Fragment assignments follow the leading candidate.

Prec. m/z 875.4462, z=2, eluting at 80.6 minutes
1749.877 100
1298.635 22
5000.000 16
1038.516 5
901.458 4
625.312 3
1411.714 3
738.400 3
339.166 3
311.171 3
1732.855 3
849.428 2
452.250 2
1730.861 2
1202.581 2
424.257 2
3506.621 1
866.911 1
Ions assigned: 311.171 (a3), 339.166 (b3), 424.257 (a4), 452.250 (b4), 625.312 (y5), 738.400 (y6), 849.428 (b7), 901.458 (y7), 1038.516 (y8), 1298.635 (y10), 1411.714 (y11), 1749.877 (precursor)
Best match: [Gln->pyro-Glu]-QNILPYHYLGMVYR (90%)
Modifications: cyclisation to pyroglutamate on the N-terminus
Monoisotopic mass: 1748.8708 Da
Share of listed intensity explained: 86%
Bond coverage: 6 of 13
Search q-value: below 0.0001
Order not shown by the fragments: Q1-I3, P5-Y6, G10-R14

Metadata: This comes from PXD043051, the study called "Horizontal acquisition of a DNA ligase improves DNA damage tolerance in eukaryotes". The specimen is from Adineta vaga. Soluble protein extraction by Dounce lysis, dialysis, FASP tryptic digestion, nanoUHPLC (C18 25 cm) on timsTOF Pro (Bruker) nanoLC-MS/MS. Recorded for this sample: material: whole animal soluble protein extract. Digestion protease: trypsin. For these measurements the instrument was timsTOF Pro.